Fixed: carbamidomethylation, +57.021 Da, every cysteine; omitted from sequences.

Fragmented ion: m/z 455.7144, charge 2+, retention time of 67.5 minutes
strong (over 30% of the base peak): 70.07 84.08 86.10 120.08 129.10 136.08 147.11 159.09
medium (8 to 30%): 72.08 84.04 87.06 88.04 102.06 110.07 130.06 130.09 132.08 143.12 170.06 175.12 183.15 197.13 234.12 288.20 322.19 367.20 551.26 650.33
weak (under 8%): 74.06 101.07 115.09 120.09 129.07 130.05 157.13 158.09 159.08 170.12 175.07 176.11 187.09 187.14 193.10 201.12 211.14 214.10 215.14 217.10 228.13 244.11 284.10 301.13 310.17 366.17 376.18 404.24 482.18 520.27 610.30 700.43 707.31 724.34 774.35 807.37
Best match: WNGWGYK (98%)
Chemical formula: C45H55N11O10; Theoretical neutral mass: 909.4133 Da; Precursor error: +1.0 ppm; Bonds covered: 5 of 6; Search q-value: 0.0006; Stretches of unproven order: G3-W4
Peak assignments:
- y1, 147.11
- y2, 310.17
- y3, 367.20
- y5, 610.30
- y6, 724.34
- b2, 301.13
- y1-H2O, 129.10
- y1-NH3, 130.09
- y6-NH3, 707.31
- b2-NH3, 284.10
- imm. K-NH3, 84.08
- imm. N, 87.06
- imm. Y, 136.08
- imm. W, 159.09

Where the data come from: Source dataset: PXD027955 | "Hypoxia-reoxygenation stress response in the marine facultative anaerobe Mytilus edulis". Sample source (organism): Mytilus edulis. The protease used was trypsin. The instrument was Q Exactive.